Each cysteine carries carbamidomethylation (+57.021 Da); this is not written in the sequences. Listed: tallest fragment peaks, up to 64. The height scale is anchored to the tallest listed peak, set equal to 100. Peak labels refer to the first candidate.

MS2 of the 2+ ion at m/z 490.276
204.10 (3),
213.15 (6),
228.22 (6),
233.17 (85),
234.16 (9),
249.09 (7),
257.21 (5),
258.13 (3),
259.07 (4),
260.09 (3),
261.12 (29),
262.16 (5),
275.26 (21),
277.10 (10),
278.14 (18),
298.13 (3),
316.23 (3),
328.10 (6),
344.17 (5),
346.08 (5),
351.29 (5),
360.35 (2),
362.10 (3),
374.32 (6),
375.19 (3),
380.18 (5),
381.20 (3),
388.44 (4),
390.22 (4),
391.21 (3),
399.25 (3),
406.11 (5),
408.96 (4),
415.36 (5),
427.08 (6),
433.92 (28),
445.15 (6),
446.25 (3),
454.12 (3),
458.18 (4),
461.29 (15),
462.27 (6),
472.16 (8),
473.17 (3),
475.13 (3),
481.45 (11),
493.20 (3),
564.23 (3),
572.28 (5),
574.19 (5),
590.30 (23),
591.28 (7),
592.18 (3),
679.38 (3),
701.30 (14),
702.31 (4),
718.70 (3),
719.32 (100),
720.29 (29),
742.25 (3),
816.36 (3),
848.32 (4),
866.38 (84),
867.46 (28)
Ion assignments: 275.26 y2 | 374.32 y3 | 461.29 y4 | 590.30 y5 | 719.32 y6 | 866.38 y7 | 433.92 y7(2+) | 261.12 b2 | 390.22 b3 | 257.21 y2-H2O | 572.28 y5-H2O | 701.30 y6-H2O | 816.36 b7-NH3 | 233.17 a2 | 362.10 a3 | 481.45 precursor-H2O(2+) | 462.27 y4 iso1 | 591.28 y5 iso1 | 720.29 y6 iso1 | 867.46 y7 iso1
Rank 1: IFEESVKK
Certainty: firm, 99%
Formula: C45H74N10O14; Monoisotopic mass: 978.5386 Da; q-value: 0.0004; Source protein: Asparagine synthetase [glutamine-hydrolyzing] 1 (asnB, P54420); Protein positions: 429-436; Organism: Bacillus subtilis; Neutral mass: 978.537 Da; Order taken from the database: none

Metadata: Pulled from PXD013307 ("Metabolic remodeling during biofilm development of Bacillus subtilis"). The sample analysed here came from Bacillus subtilis subsp. subtilis NCIB 3610 = ATCC 6051 = DSM 10. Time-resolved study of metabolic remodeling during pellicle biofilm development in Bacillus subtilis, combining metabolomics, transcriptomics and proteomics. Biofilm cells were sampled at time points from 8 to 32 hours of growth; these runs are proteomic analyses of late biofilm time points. The sample: strain: NCIB 3610; material: pellicle biofilm cells; time: 32 h. enzyme=trypsin. The peptide ions were fragmented by HCD. Low-resolution MS/MS; allow 0.5 m/z on fragment masses.